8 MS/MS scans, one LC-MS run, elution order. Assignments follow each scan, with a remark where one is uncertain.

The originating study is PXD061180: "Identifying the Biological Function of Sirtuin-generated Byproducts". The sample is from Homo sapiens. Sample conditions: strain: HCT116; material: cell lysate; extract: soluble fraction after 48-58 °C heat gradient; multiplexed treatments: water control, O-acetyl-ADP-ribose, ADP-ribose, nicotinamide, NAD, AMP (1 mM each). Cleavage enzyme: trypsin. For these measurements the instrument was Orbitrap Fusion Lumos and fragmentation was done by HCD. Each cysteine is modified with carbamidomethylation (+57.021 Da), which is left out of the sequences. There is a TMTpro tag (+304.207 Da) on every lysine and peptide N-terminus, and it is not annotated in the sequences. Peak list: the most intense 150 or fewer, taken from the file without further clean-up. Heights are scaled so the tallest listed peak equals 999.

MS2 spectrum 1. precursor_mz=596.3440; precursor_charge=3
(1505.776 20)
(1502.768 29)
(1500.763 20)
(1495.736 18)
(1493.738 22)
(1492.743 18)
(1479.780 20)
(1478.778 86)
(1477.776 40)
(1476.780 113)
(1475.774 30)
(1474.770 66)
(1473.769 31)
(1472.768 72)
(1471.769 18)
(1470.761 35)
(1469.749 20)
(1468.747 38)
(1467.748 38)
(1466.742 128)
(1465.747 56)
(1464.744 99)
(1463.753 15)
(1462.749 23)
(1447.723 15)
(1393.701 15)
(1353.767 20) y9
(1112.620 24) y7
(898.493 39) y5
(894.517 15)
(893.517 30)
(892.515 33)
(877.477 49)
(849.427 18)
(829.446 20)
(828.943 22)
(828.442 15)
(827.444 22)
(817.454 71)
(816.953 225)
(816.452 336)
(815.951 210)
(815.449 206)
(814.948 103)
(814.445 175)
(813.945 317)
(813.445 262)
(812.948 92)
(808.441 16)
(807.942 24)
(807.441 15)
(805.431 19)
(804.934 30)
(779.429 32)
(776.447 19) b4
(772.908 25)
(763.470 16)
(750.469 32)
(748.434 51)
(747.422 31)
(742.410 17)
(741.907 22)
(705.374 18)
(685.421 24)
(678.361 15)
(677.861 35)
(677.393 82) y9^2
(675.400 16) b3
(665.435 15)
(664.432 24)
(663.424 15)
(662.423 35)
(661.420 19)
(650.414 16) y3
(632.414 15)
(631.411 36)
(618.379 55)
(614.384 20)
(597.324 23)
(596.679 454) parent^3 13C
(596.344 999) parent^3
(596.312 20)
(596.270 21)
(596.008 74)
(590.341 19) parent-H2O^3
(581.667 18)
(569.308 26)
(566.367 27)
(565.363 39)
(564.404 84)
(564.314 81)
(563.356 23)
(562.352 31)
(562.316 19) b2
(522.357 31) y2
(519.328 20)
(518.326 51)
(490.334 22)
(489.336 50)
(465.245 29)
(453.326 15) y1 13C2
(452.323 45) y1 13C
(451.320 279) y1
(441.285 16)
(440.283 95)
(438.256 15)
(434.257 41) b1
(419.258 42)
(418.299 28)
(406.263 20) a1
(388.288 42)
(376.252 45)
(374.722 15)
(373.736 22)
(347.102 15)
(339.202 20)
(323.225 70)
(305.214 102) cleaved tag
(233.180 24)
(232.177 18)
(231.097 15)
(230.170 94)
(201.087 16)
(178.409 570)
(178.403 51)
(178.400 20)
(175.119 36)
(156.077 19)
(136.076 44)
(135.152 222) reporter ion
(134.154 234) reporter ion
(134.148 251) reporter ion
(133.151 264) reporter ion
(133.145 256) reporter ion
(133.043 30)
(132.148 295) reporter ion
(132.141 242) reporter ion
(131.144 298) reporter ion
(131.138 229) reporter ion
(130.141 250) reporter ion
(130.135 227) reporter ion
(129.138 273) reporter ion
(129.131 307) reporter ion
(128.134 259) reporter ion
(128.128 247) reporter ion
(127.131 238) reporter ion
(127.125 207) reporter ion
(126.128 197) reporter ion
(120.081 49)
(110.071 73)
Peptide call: EQITLPEQAK, carrying a sodium ion in place of a proton (+21.982 Da) at an undetermined site [low, 40%]
Precursor neutral mass: 1786.010 Da

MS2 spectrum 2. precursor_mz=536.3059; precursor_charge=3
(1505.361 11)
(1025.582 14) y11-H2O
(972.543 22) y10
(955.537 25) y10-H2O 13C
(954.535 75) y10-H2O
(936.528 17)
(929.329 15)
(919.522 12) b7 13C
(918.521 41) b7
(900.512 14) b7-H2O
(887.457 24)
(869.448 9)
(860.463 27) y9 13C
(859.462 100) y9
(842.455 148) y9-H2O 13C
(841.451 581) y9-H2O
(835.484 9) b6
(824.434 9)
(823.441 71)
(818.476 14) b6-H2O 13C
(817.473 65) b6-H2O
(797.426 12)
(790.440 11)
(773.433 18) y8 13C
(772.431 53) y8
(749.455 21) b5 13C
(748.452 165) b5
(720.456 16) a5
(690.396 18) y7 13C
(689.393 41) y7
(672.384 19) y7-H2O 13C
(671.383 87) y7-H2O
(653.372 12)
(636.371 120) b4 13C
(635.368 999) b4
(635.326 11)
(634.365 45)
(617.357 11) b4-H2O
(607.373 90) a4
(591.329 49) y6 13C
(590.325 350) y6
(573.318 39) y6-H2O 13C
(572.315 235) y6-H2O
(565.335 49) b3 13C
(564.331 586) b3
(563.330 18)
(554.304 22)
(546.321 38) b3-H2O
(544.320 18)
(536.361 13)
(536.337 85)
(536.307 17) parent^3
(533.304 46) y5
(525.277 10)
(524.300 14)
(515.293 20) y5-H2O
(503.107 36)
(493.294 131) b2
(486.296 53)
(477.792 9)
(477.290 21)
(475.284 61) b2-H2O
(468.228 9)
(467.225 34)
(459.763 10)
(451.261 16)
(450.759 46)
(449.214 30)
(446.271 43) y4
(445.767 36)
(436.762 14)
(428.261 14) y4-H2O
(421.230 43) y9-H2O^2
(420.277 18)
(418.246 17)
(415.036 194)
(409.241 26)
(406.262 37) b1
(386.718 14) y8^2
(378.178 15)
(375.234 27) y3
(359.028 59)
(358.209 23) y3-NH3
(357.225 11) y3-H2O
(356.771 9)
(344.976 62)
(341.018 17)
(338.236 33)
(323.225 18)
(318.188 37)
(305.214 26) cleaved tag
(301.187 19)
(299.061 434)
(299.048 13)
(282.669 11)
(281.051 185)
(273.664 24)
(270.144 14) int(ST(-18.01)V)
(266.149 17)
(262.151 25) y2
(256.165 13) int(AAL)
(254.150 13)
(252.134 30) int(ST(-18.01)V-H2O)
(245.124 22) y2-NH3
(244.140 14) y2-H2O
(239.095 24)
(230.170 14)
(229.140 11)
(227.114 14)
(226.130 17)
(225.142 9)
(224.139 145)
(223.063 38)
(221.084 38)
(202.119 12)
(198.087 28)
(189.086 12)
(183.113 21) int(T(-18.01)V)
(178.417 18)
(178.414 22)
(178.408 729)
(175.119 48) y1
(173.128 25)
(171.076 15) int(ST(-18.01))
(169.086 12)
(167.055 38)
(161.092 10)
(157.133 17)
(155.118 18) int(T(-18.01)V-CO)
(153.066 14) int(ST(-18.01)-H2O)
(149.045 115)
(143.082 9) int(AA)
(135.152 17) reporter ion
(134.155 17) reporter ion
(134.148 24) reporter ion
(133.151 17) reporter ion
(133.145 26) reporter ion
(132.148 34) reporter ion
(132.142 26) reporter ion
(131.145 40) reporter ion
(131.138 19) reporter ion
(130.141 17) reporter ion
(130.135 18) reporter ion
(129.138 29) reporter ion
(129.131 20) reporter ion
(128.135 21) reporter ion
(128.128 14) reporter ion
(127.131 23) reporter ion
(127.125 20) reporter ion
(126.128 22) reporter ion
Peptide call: TSAALST(-18.01)VGSAISR [medium, 80%]; TSAALS(-18.01)TVGSAISR [very low, 10%]
The fragments leave the site open.
Species: Homo sapiens
Precursor neutral mass: 1605.896 Da

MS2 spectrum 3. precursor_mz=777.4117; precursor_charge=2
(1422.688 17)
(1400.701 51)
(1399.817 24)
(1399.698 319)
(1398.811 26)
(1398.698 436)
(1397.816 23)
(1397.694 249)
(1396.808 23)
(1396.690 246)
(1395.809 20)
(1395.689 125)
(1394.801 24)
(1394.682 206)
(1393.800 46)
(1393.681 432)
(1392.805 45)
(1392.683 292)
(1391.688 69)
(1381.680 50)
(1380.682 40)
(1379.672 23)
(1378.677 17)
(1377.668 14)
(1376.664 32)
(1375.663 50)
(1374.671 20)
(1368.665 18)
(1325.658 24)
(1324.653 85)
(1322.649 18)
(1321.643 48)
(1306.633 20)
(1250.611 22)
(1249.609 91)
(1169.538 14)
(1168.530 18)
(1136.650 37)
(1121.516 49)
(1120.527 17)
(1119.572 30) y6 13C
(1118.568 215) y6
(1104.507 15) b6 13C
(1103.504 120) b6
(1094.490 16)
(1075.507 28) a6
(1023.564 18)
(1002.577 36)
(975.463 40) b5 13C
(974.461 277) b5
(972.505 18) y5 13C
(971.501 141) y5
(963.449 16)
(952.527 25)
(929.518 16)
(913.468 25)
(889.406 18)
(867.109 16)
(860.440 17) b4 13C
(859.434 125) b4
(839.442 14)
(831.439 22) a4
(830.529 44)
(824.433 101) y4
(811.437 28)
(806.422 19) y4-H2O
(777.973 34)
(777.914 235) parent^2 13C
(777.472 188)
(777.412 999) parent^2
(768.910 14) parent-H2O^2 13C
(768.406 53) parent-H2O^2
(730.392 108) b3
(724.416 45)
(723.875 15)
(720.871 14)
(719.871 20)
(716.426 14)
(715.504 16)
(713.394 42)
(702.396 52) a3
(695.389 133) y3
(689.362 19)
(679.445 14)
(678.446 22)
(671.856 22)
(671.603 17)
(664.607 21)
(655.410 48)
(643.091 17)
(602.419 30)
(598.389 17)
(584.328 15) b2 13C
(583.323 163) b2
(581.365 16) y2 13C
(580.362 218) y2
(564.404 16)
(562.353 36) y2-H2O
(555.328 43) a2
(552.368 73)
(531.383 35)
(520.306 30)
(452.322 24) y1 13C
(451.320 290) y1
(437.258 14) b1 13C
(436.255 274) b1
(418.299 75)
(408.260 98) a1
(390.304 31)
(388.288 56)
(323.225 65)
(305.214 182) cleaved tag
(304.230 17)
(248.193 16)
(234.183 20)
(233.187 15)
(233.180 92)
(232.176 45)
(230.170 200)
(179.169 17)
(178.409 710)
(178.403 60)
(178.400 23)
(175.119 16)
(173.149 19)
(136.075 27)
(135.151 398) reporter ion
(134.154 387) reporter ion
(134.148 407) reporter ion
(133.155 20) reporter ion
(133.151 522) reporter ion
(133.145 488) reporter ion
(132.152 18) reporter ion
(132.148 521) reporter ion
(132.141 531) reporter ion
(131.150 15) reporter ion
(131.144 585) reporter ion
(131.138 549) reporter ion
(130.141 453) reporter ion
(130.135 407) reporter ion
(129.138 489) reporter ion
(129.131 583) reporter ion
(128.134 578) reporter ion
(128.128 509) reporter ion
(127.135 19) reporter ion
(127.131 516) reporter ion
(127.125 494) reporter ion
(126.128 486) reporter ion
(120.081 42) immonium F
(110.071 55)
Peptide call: MFFEDEK [high, 99%]
Precursor error: -0.3 ppm
Species: Homo sapiens
Precursor neutral mass: 1552.809 Da

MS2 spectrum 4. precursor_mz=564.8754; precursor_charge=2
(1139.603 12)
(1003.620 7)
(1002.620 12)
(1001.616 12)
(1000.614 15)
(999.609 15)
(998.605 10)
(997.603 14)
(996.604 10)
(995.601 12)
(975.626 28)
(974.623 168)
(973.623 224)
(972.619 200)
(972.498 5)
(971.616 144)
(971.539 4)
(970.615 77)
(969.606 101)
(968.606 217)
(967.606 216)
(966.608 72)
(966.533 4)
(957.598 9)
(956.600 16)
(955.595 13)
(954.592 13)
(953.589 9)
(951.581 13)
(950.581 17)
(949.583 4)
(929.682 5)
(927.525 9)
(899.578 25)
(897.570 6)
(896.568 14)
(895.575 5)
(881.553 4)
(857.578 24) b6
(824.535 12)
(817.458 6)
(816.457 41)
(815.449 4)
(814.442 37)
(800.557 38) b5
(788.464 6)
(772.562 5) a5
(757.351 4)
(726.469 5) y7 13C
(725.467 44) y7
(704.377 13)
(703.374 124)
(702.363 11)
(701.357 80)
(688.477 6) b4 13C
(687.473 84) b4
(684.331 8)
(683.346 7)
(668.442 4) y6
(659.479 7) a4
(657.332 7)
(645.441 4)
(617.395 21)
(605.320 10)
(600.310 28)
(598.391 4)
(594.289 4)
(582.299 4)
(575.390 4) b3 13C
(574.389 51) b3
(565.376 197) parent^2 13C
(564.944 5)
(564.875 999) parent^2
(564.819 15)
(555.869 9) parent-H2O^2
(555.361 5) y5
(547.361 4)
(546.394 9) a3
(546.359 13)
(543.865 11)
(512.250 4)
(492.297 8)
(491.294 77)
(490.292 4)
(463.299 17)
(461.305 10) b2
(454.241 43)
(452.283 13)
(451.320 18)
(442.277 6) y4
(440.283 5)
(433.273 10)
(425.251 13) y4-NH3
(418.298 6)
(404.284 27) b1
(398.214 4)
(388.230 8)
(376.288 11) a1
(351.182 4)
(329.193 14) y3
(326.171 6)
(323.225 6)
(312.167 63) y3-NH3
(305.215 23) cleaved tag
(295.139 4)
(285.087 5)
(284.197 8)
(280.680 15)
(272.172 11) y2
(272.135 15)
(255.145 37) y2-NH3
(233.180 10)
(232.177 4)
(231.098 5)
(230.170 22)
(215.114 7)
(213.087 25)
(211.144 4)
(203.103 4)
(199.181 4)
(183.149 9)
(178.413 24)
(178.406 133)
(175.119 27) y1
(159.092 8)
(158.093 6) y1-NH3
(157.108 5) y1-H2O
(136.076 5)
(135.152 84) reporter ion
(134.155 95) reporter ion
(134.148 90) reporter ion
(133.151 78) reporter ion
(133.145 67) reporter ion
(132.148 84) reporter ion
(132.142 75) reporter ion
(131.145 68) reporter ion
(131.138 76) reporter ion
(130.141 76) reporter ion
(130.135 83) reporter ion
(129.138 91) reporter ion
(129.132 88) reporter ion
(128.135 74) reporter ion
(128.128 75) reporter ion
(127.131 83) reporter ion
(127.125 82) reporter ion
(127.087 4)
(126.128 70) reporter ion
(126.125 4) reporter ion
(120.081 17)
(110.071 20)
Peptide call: VGLLIGPR [high, 99%]
Precursor error: +1.0 ppm
Species: Homo sapiens
Precursor neutral mass: 1127.736 Da

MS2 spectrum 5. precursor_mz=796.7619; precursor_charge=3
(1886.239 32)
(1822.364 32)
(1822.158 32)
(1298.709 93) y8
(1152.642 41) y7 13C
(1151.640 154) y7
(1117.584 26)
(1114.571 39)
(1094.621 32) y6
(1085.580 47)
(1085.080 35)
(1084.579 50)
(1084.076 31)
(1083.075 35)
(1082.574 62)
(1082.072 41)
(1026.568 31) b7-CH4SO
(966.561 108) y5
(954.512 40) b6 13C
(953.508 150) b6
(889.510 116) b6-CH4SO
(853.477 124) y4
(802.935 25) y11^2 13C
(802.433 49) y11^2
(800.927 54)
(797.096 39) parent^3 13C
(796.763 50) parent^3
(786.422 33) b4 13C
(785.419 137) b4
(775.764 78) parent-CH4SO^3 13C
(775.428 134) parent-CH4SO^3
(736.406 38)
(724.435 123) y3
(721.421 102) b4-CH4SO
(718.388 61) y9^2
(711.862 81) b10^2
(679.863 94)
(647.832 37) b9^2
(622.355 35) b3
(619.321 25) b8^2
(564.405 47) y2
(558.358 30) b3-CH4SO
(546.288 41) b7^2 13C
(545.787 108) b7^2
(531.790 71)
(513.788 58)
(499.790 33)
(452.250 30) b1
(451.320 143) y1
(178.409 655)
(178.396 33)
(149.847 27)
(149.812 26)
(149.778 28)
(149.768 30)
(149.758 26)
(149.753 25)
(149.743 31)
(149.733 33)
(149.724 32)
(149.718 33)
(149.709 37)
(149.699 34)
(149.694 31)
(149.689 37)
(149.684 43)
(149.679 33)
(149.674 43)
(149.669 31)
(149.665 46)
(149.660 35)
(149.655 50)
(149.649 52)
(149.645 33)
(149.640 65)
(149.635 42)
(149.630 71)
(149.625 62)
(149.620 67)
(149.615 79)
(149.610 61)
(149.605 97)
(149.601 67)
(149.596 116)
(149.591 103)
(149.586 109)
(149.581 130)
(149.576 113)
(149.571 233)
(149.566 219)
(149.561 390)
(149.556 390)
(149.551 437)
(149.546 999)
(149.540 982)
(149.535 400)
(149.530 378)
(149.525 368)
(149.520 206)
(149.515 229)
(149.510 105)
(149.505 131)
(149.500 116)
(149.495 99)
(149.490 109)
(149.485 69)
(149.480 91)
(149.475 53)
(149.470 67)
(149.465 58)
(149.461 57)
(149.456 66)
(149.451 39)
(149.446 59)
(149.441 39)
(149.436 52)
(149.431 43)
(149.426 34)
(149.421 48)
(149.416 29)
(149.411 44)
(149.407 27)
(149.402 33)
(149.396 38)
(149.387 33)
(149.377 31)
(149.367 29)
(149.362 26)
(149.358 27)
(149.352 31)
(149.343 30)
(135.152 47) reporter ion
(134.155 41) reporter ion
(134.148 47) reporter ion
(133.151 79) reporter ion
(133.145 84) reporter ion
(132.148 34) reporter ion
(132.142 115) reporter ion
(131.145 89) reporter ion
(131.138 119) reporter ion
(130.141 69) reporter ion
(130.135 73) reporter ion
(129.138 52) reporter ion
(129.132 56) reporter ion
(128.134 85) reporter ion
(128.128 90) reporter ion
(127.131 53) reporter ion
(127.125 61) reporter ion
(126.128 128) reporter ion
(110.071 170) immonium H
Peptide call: M(+15.99)LGYPAHFGQLECLK [fairly high, 90%]
Precursor error: +0.5 ppm
Species: Homo sapiens
Precursor neutral mass: 2387.264 Da

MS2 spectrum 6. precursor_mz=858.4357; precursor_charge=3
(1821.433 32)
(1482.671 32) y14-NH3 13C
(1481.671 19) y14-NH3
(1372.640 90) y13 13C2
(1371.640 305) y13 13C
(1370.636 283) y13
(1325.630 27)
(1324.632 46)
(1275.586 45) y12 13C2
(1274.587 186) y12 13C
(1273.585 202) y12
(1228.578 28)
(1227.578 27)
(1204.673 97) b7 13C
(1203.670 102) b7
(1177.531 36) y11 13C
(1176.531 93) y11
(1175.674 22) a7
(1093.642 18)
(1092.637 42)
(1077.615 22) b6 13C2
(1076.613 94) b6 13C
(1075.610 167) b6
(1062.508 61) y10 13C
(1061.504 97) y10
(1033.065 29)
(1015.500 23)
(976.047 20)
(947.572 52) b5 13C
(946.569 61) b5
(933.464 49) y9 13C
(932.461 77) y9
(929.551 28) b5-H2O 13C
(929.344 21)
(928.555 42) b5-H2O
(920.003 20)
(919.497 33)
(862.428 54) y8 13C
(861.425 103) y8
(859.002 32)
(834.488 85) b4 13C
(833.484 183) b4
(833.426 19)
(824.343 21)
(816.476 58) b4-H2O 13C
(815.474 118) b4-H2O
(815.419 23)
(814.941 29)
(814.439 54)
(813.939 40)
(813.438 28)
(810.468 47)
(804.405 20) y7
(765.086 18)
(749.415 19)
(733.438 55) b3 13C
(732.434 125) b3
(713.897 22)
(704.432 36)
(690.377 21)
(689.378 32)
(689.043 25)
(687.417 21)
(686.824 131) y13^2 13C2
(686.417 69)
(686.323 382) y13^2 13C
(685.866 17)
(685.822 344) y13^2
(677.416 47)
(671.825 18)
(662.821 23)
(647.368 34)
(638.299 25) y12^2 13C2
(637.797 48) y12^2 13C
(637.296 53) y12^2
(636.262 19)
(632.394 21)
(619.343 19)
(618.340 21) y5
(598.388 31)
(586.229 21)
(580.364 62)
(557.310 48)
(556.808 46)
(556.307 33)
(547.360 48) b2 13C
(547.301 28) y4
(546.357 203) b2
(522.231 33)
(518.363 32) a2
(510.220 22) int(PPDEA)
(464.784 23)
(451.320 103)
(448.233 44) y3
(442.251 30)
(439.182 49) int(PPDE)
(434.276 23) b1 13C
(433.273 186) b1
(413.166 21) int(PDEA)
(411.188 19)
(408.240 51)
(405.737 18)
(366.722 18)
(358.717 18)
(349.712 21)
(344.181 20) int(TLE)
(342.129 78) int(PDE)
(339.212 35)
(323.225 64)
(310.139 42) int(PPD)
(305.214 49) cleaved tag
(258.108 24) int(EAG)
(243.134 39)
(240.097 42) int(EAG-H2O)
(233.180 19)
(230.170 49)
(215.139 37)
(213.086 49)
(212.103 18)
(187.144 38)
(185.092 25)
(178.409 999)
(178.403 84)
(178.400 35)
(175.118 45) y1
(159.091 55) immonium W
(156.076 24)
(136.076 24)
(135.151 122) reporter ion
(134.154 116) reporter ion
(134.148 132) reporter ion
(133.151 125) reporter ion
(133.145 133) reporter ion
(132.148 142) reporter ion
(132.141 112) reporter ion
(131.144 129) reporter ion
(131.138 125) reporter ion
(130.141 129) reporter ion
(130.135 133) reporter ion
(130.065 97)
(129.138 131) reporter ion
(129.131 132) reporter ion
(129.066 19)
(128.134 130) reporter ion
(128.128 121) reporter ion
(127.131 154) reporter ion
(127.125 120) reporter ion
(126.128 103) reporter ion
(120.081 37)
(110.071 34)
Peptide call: QIWTLEQPPDEAGS(+27.99)AAVCLR [fairly high, 85%]
Precursor error: -2.5 ppm
Species: Homo sapiens
Precursor neutral mass: 2572.285 Da

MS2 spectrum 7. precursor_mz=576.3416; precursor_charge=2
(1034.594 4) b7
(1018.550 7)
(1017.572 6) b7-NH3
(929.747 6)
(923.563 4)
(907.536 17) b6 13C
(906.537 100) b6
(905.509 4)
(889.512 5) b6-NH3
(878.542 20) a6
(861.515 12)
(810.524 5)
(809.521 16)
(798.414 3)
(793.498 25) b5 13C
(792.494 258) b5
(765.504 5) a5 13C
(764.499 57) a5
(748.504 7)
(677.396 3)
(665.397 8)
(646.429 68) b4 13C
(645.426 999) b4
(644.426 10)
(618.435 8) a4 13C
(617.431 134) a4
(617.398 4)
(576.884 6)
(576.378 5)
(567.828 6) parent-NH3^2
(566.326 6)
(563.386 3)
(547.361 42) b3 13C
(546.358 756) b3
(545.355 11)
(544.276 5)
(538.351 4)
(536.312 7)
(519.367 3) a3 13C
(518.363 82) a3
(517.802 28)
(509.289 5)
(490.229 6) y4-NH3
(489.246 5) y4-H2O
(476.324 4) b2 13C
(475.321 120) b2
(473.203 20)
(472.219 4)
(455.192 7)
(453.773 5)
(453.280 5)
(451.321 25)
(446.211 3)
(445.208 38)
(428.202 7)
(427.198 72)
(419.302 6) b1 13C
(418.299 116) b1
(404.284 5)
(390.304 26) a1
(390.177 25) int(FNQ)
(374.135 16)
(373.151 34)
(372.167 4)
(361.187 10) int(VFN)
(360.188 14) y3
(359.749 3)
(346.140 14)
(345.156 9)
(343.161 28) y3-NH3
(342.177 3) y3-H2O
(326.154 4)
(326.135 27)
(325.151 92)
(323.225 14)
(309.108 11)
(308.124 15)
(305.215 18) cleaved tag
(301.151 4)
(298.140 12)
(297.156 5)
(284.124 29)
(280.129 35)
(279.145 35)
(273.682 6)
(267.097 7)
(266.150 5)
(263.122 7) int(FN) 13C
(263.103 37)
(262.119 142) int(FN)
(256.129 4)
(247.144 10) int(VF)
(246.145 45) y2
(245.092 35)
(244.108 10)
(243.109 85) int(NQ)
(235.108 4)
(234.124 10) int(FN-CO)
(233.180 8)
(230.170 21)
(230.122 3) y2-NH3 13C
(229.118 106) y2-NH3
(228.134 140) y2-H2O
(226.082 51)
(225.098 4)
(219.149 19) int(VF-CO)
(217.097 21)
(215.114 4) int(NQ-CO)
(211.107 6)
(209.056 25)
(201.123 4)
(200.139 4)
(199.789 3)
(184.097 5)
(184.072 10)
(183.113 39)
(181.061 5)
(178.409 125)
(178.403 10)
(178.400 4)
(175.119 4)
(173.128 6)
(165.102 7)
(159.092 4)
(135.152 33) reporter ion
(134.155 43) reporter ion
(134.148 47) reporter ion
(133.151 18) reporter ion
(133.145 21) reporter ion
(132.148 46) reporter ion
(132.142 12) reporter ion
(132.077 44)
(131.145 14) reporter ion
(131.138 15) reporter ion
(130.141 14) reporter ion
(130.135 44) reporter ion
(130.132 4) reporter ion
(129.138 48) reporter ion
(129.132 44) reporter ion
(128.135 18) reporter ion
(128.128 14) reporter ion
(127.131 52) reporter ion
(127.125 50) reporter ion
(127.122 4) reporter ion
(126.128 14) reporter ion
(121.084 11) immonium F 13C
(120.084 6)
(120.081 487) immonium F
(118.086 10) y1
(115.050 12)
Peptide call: LGAVFNQV [high, 99%]
Precursor error: +1.3 ppm
Species: Homo sapiens
Precursor neutral mass: 1150.669 Da

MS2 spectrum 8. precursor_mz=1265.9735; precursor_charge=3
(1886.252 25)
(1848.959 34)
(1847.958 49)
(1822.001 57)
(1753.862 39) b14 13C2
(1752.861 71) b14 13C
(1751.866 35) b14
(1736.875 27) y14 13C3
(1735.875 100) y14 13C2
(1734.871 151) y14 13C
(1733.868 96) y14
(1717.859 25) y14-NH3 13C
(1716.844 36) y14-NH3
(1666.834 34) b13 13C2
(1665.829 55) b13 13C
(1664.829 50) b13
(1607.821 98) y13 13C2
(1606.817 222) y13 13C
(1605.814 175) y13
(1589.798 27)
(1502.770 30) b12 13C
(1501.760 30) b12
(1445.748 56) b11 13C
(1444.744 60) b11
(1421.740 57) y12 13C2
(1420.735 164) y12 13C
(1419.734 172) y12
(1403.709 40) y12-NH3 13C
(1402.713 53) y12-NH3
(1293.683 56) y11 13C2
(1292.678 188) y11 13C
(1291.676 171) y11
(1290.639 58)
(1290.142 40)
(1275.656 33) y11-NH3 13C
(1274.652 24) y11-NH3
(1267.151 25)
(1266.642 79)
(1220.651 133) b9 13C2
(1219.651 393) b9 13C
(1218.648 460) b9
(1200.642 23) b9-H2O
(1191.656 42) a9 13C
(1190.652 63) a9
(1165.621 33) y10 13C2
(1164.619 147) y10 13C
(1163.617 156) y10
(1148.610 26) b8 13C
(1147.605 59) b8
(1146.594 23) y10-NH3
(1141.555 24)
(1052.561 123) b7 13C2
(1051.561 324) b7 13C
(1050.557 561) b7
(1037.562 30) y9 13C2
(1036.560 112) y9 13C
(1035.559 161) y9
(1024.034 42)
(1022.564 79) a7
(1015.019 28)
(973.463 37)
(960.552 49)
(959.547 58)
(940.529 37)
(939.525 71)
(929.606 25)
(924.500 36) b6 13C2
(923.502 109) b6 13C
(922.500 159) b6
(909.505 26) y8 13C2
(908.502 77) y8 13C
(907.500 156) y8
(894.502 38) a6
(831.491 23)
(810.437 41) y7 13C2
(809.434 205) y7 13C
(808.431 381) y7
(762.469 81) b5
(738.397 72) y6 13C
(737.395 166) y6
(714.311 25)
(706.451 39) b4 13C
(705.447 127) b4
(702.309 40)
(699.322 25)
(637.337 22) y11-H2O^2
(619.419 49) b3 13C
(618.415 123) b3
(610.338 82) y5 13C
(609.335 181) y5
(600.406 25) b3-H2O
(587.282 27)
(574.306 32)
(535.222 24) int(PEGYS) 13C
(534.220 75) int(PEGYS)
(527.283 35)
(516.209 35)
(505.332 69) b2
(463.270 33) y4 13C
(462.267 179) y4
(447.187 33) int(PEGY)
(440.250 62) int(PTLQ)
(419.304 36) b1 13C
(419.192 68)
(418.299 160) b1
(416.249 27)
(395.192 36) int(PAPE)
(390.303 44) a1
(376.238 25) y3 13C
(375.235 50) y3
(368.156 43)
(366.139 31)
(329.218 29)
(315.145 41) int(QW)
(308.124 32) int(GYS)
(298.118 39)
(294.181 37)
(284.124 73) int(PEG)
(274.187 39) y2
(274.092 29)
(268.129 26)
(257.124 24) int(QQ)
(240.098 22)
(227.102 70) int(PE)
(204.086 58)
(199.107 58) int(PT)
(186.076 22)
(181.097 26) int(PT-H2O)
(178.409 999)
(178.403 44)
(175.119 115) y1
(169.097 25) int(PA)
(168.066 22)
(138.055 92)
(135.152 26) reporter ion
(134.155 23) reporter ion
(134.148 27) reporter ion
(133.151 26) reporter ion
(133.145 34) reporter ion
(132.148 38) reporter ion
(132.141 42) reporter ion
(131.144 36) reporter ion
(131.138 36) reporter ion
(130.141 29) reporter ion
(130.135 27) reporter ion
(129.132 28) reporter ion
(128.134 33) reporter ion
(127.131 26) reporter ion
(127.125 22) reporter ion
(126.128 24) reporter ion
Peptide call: ISLSGCQPAPEGYSPTLQWQQQQVAQFSTVR [high, 99%]
Precursor error: -0.6 ppm
Species: Homo sapiens
Precursor neutral mass: 3794.899 Da